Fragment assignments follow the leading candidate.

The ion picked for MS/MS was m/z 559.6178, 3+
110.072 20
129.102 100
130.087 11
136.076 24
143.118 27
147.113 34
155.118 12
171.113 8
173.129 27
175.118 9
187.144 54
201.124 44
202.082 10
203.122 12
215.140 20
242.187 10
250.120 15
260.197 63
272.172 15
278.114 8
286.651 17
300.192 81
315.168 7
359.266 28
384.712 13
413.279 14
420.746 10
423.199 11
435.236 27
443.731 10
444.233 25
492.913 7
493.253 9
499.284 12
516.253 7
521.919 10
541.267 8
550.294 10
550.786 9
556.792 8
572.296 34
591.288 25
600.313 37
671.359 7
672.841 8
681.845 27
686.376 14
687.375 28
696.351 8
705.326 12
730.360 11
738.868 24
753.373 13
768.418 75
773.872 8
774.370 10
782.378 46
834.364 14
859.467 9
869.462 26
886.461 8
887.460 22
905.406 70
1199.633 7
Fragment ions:
y1: 175.12
y2: 272.17
y3: 435.24
y4: 572.30
y4^2: 286.65
y5: 671.36
y6: 768.42
y6^2: 384.71
y7: 869.46
y8^2: 499.28
y9^2: 556.79
y10^2: 600.31
y11^2: 681.85
y12^2: 738.87
y12^3: 492.91
y13^2: 782.38
b2: 201.12
b3: 315.17
y11-H2O^2: 672.84
y12-NH3^2: 730.36
y13-NH3^2: 773.87
a2: 173.13
immonium H: 110.07
immonium Y: 136.08
y13-NH3^2+i: 774.37
Candidate: LSNYSDKTPVHYPR
Confidence in the match: 99%
PTMs: none
Calculated mass: 1675.8318 Da
Bond coverage: 13 of 13
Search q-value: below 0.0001
Protein: LysR family member (MMP0033, Q6M184)
Location: 145-158
Precursor neutral mass: 1675.832 Da

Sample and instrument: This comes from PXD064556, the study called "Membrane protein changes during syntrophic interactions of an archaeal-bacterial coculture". Organisms in this study: Nitratidesulfovibrio vulgaris str. Hildenborough and Methanococcus maripaludis S2. Recorded for this sample: treatment: monoculture; material: whole cells; medium: CCMA medium, anaerobic, 37 °C; time: stationary phase. The proteins had been digested by trypsin. Instrument: Orbitrap Exploris 480 (fragmentation by HCD).